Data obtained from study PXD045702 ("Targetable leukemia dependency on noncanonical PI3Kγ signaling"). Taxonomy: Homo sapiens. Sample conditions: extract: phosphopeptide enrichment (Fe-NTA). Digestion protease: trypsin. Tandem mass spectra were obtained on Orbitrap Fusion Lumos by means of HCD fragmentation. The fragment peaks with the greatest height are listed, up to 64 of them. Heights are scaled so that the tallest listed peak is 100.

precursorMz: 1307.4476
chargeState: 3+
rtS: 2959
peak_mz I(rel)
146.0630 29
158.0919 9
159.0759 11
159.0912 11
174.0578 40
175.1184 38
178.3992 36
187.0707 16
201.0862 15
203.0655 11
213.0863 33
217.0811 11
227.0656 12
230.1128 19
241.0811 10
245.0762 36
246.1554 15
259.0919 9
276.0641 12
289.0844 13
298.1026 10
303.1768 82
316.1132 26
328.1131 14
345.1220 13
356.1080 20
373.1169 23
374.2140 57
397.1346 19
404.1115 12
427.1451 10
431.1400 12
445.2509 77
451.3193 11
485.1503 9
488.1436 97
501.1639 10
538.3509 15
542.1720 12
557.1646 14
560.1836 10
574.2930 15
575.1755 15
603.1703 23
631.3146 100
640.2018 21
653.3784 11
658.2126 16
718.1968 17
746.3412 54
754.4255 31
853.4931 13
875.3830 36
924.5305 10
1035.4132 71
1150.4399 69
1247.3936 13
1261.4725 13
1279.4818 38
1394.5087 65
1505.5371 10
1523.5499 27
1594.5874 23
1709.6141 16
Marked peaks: 175.1184 = y1 +R | 246.1554 = y2 +A | 303.1768 = y3 +G | 374.2140 = y4 +A | 445.2509 = y5 +A | 574.2930 = y6 +E | 631.3146 = y7 +G | 746.3412 = y8 +D | 875.3830 = y9 +E | 1035.4132 = y10 +C[Carbamidomethyl] | 1150.4399 = y11 +D | 1279.4818 = y12 +E | 1394.5087 = y13 +D | 1523.5499 = y14 +E | 1594.5874 = y15 +A | 1709.6141 = y16 +D | 174.0578 = b1 +[Acetyl]-M | 289.0844 = b2 +D | 404.1115 = b3 +D | 501.1639 = b4 +P | 158.0919 = y1-NH3 | 1261.4725 = y12-H2O | 1505.5371 = y14-H2O | 1247.3936 = b10-H2O | 146.0630 = a1 | 159.0759 = DA-CO internal | 187.0707 = DA internal | 201.0862 = AE internal | 203.0655 = DS internal | 213.0863 = DP internal | 217.0811 = ED-CO internal | 227.0656 = ED-H2O internal | 241.0811 = EE-H2O internal | 245.0762 = ED internal | 259.0919 = EE internal | 276.0641 = DC[Carbamidomethyl] internal | 298.1026 = EDA-H2O internal | 316.1132 = EDA internal | 328.1131 = DDP internal | 373.1169 = PDC[Carbamidomethyl] internal | 431.1400 = DAED internal | 488.1436 = DPDC[Carbamidomethyl] internal | 575.1755 = PDC[Carbamidomethyl]DS internal | 159.0912 = imm. W
What it could be:
1. [Acetyl]-MDDPDC[Carbamidomethyl]DSTWEEDEEDAEDAEDEDC[Carbamidomethyl]EDGEAAGAR: almost certain, 99%
Explained intensity: 80%
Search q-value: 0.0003
Taxon: Homo sapiens
Residues whose order the peaks leave open: D5-E18